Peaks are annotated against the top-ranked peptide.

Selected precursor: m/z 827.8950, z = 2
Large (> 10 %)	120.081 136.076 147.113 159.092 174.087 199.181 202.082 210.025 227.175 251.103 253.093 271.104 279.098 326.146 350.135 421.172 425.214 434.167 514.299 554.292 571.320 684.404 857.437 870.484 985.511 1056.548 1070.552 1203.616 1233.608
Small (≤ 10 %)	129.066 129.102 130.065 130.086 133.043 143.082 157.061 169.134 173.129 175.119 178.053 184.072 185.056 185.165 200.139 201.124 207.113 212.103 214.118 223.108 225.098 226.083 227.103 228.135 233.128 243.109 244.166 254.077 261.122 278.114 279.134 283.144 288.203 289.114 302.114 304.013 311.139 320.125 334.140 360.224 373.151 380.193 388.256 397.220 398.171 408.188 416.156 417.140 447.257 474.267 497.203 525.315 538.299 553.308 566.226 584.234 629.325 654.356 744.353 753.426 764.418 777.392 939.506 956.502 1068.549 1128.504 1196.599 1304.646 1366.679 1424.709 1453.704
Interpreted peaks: 120.081 -> Imm-F | 129.102 -> y1-H2O | 130.086 -> y1-NH3 | 136.076 -> Imm-Y | 147.113 -> y1 | 159.092 -> Imm-W | 174.087 -> a2 | 184.072 -> b2-H2O | 185.056 -> b2-NH3 | 202.082 -> b2 | 212.103 -> int(PN) | 214.118 -> int(NV) | 223.108 -> int(SY-CO) | 251.103 -> int(SY) | 261.122 -> a3 | 271.104 -> b3-H2O | 283.144 -> int(YF-CO) | 289.114 -> b3 | 302.114 -> int(DW) | 311.139 -> int(YF) | 326.146 -> int(PNN) | 334.140 -> int(FAD) | 360.224 -> y3 | 373.151 -> int(ADW) | 398.171 -> int(SYF) | 425.214 -> int(PNNV) | 434.167 -> b4-H2O | 474.267 -> y4 | 497.203 -> int(YFAD) | 554.292 -> y5-NH3 | 571.320 -> y5 | 684.404 -> y6 | 870.484 -> y7 | 985.511 -> y8 | 1056.548 -> y9 | 1203.616 -> y10 | 1366.679 -> y11 | 1453.704 -> y12
Top candidate: NSSYFADWLPNNVK
Estimated probability: 99%
Backbone bonds with an ion: 11 of 13
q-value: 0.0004
Protein match: Tubulin beta-8 chain (TUBB8, Q3ZCM7)
Position in protein: 337-350

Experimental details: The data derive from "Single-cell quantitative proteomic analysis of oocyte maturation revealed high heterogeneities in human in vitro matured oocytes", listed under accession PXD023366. This sample is of Homo sapiens origin. Experimental condition: material: oocyte (single cell); time: metaphase II; treatment: in vivo maturation. The protease here was trypsin. Fragmentation by HCD; spectra measured on Q Exactive HF.